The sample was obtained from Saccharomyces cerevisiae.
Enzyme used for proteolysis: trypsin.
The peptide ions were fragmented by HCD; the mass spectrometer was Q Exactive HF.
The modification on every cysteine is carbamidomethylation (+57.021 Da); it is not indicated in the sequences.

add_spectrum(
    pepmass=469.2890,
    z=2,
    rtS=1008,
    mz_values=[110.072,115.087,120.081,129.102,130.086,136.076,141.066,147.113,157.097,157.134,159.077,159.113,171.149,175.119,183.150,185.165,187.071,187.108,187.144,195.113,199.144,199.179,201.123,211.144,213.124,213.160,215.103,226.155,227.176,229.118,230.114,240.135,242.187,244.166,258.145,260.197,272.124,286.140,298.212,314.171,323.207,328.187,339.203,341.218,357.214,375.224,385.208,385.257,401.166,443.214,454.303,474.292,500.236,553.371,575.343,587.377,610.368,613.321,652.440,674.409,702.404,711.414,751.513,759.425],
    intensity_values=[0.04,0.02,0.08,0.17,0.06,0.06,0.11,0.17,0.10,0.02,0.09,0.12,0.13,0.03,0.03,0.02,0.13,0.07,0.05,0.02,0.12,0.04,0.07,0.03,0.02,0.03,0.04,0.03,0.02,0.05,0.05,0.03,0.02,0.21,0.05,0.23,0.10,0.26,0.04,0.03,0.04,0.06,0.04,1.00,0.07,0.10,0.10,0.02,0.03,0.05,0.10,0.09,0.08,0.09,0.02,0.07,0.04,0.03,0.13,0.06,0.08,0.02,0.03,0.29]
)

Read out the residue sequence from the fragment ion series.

The precursor m/z of 469.2890 at charge 2+ translates to a neutral mass of 936.563 Da.

Here is the y series, read from the C-terminus and starting from water plus a proton (19.018):
y1 147.113: +128.095 = K
y2 244.166: +97.053 = P
y3 341.218: +97.052 = P
y4 454.303: +113.085 = L/I
y5 553.371: +99.068 = V
y6 652.440: +99.069 = V
y7 751.513: +99.073 = V
How far from the last y ion to MH+? 186.06 = possibly A + D, or E + G (order not shown)

b ladder (N-terminus first), start = proton (1.007):
b 187.071: +186.064 = possibly W, or A + D, or E + G (order not shown)
b 286.140: +99.069 = V
b 385.208: +99.068 = V

What the steps support is [gap 186.064]VVVLPPK; they leave the rest open. L = Leu or Ile.

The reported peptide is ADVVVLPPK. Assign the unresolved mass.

186.064 = AD (calculated 186.064)
The whole peptide comes to 936.564 Da, against 936.563 measured.

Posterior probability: 99%
Peak labels: y3 (341.218) | b3 (286.140) | y2 (244.166) | y1 (147.113) | y1-H2O (129.102) | y6 (652.440) | VV-CO internal (171.149) | b2 (187.071) | VV internal (199.144) | y4 (454.303) | b4 (385.208) | a2 (159.077) | y5 (553.371) | DV-CO internal (187.108) | a4 (357.214) | y1-NH3 (130.086) | a3 (258.145) | DV internal (215.103) | y3-H2O (323.207) | VVV internal (298.212) | LP internal (211.144) | VL internal (213.160) | y2-H2O (226.155) | y7 (751.513) | DVV internal (314.171) | LP-CO internal (183.150) | PP internal (195.113) | VL-CO internal (185.165)